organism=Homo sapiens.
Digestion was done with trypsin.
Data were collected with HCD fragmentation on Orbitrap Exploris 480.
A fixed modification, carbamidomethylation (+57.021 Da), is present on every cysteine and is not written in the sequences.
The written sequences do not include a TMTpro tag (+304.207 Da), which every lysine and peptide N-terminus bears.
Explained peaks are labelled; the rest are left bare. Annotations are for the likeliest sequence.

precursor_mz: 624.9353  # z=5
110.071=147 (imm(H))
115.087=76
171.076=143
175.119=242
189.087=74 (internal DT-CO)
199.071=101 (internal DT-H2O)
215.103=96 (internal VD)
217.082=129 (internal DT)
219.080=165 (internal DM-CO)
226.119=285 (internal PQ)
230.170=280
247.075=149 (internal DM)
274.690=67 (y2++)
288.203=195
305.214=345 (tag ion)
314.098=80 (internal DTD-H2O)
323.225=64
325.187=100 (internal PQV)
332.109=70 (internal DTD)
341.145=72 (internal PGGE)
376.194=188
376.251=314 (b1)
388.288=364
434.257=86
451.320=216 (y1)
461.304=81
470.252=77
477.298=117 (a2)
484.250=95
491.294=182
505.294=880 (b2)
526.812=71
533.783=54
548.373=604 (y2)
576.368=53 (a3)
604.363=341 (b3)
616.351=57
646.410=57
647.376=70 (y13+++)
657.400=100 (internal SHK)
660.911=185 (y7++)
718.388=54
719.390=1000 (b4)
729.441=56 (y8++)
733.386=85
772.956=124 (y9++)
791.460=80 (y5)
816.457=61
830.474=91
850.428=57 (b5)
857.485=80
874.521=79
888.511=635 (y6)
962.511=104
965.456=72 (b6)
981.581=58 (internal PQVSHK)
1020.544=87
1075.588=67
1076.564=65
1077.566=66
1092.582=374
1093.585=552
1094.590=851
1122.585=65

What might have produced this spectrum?
AEVDMDTDAPQVSHKPGGEPK 99%
Further peaks fit a co-eluting peptide: ELVLDNSR (2+), giving y1 175.119, y3 376.194, b3 646.410, y7 816.457, b5 874.521, b7 1075.588